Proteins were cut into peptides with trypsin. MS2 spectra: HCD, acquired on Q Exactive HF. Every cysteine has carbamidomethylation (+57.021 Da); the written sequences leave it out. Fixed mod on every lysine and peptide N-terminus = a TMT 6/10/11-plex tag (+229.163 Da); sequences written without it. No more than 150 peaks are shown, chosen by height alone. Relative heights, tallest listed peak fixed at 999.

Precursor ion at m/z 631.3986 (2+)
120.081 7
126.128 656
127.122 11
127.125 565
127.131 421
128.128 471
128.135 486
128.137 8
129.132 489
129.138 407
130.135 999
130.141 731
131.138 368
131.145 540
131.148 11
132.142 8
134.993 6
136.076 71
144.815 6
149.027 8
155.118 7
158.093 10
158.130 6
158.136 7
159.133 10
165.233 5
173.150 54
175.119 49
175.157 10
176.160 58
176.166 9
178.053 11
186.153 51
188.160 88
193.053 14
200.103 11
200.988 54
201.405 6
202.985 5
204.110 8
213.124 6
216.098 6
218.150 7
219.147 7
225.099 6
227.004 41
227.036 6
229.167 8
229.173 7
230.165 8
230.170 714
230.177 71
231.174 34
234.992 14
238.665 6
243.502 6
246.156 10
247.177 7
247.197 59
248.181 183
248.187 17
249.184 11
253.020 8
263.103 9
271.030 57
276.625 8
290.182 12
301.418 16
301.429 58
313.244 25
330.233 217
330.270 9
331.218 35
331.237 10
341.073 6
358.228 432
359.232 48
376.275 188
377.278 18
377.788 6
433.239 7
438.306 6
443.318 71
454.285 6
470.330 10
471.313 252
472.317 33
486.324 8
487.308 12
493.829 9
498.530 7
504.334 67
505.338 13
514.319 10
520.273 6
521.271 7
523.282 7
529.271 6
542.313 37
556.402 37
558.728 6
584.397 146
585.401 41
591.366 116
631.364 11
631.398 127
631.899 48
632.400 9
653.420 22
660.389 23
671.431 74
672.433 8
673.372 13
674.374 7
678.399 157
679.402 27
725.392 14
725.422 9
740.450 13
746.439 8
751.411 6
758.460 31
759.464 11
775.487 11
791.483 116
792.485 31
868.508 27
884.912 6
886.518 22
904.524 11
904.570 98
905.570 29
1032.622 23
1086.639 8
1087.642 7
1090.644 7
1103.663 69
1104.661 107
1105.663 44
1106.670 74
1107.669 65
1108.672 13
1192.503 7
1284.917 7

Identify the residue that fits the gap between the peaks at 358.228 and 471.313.
Observed 113.085, residue mass 113.084, matched to leucine or isoleucine (L/I).

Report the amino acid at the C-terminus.
Lysine, symbol K.

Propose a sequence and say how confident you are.
- QLLSSQK, 99%

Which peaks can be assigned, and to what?
tag reporter 126.13
tag reporter 127.12
tag reporter 127.13
tag reporter 127.13
tag reporter 128.13
tag reporter 128.14
tag reporter 128.14
tag reporter 129.13
tag reporter 129.14
tag reporter 130.14
tag reporter 130.14
tag reporter 131.14
tag reporter 131.15
tag reporter 131.15
tag reporter iso1 132.14
int(SQ) 216.10
intact tag 230.17
intact tag iso1 231.17
a1 330.23
a1 iso1 331.24
b1 358.23
b1 iso1 359.23
y1 376.28
y1 iso1 377.28
a2 443.32
b2-NH3 454.29
b2 471.31
b2 iso1 472.32
y2-H2O 486.32
y2-NH3 487.31
y2 504.33
y2 iso1 505.34
a3 556.40
b3 584.40
b3 iso1 585.40
y3 591.37
p++ 631.40
p++ iso1 631.90
p++ iso2 632.40
b4-H2O 653.42
y4-H2O 660.39
b4 671.43
b4 iso1 672.43
y4 678.40
y4 iso1 679.40
b5-H2O 740.45
b5 758.46
b5 iso1 759.46
y5 791.48
y5 iso1 792.49
b6-H2O 868.51
b6 886.52
y6 904.57
y6 iso1 905.57